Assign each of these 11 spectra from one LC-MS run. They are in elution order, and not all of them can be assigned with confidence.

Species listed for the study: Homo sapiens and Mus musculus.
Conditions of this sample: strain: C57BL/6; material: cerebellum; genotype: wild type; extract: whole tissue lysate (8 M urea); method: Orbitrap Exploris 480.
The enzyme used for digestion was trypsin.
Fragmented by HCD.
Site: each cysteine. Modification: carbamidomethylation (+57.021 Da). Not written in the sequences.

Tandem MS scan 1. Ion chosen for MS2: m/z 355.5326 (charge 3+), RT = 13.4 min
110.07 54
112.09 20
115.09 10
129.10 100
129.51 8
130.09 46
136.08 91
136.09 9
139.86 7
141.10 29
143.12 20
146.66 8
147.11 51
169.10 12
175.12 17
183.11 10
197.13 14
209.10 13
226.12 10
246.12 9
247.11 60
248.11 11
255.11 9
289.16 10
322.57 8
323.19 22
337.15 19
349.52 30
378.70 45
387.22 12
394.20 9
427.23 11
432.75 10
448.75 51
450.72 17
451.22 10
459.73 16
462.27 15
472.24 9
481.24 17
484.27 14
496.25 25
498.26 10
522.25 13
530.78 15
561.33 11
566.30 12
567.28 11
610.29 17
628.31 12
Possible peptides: unknown

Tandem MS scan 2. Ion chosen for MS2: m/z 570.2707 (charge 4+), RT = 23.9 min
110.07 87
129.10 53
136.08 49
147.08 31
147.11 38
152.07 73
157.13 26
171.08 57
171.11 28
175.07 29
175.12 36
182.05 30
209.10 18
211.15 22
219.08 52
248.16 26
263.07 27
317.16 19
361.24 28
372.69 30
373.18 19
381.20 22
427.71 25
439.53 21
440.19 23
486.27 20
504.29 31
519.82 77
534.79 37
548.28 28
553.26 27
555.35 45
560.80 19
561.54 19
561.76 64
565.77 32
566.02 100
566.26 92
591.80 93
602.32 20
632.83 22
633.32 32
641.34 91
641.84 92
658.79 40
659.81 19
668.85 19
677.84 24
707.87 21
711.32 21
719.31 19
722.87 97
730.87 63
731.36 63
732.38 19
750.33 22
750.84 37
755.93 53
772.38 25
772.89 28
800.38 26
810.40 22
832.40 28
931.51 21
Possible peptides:
#1 QEGHNLGLLHGDMDQSERNK (prob. 0.75)
Marked peaks: 110.07: H immonium, 129.10: y1-H2O, 147.11: y1, 372.69: y6-NH3++, 373.18: int SER, 381.20: y6++, 439.53: y11+++, 565.77: precursor-H2O++++, 566.02: precursor-NH3++++, 633.32: y5, 658.79: y11++, 711.32: b19+++, 719.31: b7-NH3, 750.33: b14-H2O++, 750.84: b14-NH3++, 800.38: y14++, 832.40: b8-NH3

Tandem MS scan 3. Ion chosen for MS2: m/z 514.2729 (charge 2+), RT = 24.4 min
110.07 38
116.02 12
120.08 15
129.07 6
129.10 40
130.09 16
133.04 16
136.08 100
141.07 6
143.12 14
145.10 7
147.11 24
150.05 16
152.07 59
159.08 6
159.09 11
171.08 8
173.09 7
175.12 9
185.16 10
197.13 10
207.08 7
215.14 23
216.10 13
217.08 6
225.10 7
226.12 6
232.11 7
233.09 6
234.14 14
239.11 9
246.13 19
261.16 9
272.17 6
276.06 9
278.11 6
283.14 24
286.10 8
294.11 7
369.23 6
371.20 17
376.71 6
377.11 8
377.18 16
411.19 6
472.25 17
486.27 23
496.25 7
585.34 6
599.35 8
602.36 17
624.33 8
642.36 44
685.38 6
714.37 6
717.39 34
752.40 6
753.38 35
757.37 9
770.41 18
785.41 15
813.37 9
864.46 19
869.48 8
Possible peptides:
#1 ELADLPQNK (prob. 0.90)
Marked peaks: 129.10: y1-H2O, 130.09: y1-NH3, 147.11: y1, 215.14: a2, 261.16: y2, 371.20: y3-H2O, 411.19: b4-H2O, 486.27: y4, 599.35: y5, 714.37: y6, 785.41: y7

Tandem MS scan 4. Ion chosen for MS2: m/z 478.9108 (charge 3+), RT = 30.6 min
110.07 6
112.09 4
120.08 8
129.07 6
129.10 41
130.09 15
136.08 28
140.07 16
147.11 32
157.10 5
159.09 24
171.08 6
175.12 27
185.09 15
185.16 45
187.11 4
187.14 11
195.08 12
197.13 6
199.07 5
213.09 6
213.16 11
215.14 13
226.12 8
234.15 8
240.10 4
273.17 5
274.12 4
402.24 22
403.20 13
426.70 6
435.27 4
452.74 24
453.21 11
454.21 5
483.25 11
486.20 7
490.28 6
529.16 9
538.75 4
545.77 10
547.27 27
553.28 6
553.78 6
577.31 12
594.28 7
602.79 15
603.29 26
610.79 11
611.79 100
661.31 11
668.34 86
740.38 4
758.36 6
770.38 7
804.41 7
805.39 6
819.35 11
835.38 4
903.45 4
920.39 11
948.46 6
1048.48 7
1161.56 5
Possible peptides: no peptide assigned

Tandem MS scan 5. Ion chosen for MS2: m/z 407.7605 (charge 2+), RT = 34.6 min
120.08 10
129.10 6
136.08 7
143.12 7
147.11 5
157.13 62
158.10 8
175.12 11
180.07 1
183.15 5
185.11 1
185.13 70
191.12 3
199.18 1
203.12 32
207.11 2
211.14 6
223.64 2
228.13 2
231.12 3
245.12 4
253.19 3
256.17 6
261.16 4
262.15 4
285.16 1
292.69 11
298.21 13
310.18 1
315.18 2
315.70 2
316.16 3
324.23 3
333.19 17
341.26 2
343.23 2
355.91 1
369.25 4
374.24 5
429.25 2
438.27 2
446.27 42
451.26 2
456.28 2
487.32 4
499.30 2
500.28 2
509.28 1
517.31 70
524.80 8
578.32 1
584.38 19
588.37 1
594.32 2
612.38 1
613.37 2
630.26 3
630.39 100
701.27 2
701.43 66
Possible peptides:
#1 IALALASR (prob. 0.95)
Marked peaks: 157.13: a2, 175.12: y1, 185.13: b2, 223.64: y4++, 245.12: y2-NH3, 256.17: int ALA, 262.15: y2, 298.21: b3, 315.18: y3-H2O, 315.70: y6++, 316.16: y3-NH3, 333.19: y3, 341.26: a4, 369.25: b4, 429.25: y4-NH3, 446.27: y4, 499.30: y5-H2O, 500.28: y5-NH3, 517.31: y5, 612.38: y6-H2O, 613.37: y6-NH3, 630.39: y6, 701.43: y7

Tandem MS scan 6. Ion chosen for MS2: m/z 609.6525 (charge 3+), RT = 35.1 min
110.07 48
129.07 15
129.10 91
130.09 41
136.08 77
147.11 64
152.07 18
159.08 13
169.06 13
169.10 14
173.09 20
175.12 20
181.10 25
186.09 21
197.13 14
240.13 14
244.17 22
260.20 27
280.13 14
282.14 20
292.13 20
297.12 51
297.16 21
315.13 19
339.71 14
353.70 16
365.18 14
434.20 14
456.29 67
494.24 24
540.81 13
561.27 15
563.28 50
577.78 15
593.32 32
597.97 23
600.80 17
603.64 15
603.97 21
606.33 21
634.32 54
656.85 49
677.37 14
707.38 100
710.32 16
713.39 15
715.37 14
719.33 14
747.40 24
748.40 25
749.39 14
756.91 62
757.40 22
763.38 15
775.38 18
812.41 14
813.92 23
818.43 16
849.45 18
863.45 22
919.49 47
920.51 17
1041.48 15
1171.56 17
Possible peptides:
#1 EGQVTTMHRDDLALLK (prob. 0.99)
Marked peaks: 110.07: H immonium, 129.10: y1-H2O, 130.09: y1-NH3, 147.11: y1, 159.08: a2, 169.06: b2-H2O, 260.20: y2, 297.12: b3-H2O, 315.13: b3, 540.81: y9++, 603.97: precursor-NH3+++, 606.33: y10++, 656.85: y11++, 707.38: y12++, 719.33: b13-NH3++, 748.40: y13-NH3++, 756.91: y13++, 775.38: b14-H2O++, 849.45: y15++

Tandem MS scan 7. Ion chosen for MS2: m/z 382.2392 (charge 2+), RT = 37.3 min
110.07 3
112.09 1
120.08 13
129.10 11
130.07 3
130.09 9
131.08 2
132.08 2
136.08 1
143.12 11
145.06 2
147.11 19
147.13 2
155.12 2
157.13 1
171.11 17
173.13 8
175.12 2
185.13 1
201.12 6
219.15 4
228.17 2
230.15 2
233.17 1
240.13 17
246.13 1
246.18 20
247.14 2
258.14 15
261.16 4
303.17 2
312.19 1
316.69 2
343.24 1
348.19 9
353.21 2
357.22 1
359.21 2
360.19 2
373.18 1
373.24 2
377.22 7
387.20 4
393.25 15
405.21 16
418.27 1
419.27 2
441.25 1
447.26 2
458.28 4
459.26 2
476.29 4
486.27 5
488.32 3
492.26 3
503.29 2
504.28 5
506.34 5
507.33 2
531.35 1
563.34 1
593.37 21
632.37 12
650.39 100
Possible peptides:
#1 LGSLFVK (prob. 0.95)
Marked peaks: 120.08: F immonium, 129.10: y1-H2O, 130.09: y1-NH3, 143.12: a2, 145.06: int GS, 147.11: y1, 171.11: b2, 173.13: int SL-CO, 201.12: int SL, 219.15: int FV-CO, 228.17: y2-H2O, 230.15: a3, 233.17: int LF-CO, 240.13: b3-H2O, 246.18: y2, 247.14: int FV, 258.14: b3, 261.16: int LF, 316.69: y6-H2O++, 348.19: int SLF, 373.24: precursor-H2O++, 393.25: y3, 405.21: int GSLF, 447.26: int SLFV, 506.34: y4, 593.37: y5, 632.37: y6-H2O, 650.39: y6

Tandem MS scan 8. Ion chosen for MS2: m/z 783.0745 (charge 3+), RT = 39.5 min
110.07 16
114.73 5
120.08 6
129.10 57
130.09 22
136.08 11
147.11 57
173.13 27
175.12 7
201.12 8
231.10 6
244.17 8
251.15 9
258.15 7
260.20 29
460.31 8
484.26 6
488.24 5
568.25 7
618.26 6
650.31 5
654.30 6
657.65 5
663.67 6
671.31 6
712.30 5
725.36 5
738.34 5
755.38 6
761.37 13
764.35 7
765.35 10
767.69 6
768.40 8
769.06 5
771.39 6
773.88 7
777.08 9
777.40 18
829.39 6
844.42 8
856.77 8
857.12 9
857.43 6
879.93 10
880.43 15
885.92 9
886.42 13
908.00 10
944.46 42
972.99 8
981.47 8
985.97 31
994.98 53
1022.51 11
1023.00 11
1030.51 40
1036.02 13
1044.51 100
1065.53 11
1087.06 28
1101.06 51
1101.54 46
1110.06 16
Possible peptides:
#1 SIGCDRPINYRTEPVETVLK (prob. 0.90)
Marked peaks: 129.10: y1-H2O, 130.09: y1-NH3, 136.08: Y immonium, 147.11: y1, 173.13: a2, 201.12: b2, 231.10: int TE, 258.15: b3, 260.20: y2, 460.31: y4, 777.08: precursor-H2O+++, 777.40: precursor-NH3+++, 879.93: b15++, 880.43: b15++ 13C, 908.00: y15++, 944.46: b16++, 985.97: b17-H2O++, 994.98: b17++, 1044.51: b18++, 1065.53: y18-NH3++, 1101.06: b19++

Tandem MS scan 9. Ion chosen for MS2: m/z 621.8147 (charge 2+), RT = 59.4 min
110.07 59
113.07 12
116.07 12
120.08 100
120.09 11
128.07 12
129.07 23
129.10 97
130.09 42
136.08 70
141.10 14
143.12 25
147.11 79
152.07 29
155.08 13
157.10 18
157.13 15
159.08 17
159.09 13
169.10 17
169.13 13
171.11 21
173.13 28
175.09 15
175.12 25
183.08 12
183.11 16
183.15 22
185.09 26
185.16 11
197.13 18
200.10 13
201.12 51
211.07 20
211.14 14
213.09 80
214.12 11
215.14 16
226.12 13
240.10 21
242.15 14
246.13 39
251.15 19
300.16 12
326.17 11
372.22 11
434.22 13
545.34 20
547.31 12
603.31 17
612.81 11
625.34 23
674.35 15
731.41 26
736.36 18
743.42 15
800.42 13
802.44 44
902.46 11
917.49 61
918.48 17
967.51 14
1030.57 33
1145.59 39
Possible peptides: unassigned

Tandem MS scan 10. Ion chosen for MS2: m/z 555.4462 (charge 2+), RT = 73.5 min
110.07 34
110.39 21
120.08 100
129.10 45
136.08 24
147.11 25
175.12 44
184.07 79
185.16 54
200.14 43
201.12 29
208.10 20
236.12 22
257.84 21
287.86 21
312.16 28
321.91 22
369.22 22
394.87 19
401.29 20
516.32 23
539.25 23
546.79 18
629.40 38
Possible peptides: unknown

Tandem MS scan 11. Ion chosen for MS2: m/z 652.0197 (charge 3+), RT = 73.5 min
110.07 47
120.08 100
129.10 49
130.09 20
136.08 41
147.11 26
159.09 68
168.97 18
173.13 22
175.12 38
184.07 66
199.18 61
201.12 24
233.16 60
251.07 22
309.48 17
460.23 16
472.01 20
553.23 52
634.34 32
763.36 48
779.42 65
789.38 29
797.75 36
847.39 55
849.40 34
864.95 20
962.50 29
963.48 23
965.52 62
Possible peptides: unassigned